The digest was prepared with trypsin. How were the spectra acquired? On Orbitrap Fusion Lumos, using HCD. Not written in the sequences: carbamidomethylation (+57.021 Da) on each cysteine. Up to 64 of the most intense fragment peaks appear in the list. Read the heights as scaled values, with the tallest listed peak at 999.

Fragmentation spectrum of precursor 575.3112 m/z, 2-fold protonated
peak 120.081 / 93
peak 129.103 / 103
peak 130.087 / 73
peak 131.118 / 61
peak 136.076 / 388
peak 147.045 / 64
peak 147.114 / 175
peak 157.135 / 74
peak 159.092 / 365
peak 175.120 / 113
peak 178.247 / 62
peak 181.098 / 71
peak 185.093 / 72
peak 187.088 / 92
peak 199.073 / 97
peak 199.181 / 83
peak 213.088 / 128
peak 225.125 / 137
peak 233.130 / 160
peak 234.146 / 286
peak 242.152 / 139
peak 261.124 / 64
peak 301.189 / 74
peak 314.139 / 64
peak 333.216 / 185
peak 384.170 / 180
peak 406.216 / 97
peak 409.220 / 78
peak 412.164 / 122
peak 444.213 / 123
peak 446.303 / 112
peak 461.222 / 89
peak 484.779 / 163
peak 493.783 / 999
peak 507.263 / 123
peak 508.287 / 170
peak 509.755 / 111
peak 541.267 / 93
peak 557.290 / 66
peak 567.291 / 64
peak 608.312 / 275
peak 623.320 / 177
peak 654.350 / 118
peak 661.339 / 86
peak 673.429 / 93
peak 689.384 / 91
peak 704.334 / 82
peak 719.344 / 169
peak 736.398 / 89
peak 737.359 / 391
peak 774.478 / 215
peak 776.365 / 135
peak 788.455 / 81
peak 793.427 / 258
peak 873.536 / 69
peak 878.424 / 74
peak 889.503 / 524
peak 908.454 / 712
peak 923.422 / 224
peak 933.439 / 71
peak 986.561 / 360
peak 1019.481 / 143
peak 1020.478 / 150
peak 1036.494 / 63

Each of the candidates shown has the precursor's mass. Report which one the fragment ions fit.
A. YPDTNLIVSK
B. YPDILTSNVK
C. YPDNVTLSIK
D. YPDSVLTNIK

YPDTNLIVSK, labeled A.

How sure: almost certain
Matched peaks: 493.78 y9++; 889.50 y8; 136.08 imm. Y; 986.56 y9; 234.15 y2; 774.48 y7; 333.22 y3; 147.11 y1; 484.78 y9-H2O++; 233.13 a2; 444.21 internal-DTNL; 654.35 internal-PDTNLI; 446.30 y4; 129.10 y1-H2O; 541.27 internal-PDTNL; 673.43 y6; 704.33 b6; 130.09 y1-NH3; 314.14 internal-PDT; 261.12 b2